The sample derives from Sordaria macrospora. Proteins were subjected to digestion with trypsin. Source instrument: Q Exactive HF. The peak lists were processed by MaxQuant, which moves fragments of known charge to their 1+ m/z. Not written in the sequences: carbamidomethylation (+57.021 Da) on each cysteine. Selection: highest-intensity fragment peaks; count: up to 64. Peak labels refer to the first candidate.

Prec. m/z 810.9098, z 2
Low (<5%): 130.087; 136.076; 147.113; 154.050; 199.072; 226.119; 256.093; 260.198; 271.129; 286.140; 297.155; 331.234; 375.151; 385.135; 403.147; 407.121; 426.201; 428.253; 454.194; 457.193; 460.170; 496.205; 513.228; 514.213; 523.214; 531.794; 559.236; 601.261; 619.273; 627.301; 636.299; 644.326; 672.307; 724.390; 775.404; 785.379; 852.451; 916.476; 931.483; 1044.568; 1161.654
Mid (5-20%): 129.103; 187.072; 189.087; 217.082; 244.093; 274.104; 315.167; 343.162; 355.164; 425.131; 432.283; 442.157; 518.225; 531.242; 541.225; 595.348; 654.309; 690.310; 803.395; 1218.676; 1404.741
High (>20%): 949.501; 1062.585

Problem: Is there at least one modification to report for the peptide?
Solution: No modification to report.

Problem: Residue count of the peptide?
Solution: A total of 15 residues.

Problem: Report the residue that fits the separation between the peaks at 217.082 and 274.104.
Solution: Gap: 57.022 | Match: glycine (G) | Residue mass: 57.021

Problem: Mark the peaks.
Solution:
| m/z | ion |
|---|---|
| 147.113 | y_1 |
| 260.198 | y_2 |
| 331.234 | y_3 |
| 432.283 | y_4 |
| 595.348 | y_5 |
| 724.390 | y_6 |
| 852.451 | y_7 |
| 949.501 | y_8 |
| 1062.585 | y_9 |
| 531.794 | y_9^2+ |
| 1161.654 | y_10 |
| 1218.676 | y_11 |
| 1404.741 | y_13 |
| 217.082 | b_2 |
| 274.104 | b_3 |
| 403.147 | b_4 |
| 460.170 | b_5 |
| 559.236 | b_6 |
| 129.103 | y_1-H2O |
| 130.087 | y_1-NH3 |
| 931.483 | y_8-H2O |
| 1044.568 | y_9-H2O |
| 199.072 | b_2-H2O |
| 256.093 | b_3-H2O |
| 385.135 | b_4-H2O |
| 442.157 | b_5-H2O |
| 541.225 | b_6-H2O |
| 654.309 | b_7-H2O |
| 189.087 | a_2 |
| 375.151 | a_4 |
| 531.242 | a_6 |
| 187.072 | internal EG |
| 226.119 | internal PQ |
| 244.093 | internal GEG |
| 286.140 | internal EGV |
| 343.162 | internal GEGV |
| 355.164 | internal PQE |
| 518.225 | internal PQEY |
| 619.273 | internal PQEYT |
| 690.310 | internal PQEYTA |
| 136.076 | imm Y |

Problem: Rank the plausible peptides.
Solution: SEGEGVLPQEYTALK
Reliability: 99%

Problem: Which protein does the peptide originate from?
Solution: leucine--tRNA ligase (SMACR_08166, A0A8S8ZKG9), residues 291 to 305.

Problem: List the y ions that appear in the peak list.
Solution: y1, y2, y3, y4, y5, y6, y7, y8, y9, y10, y11 and y13.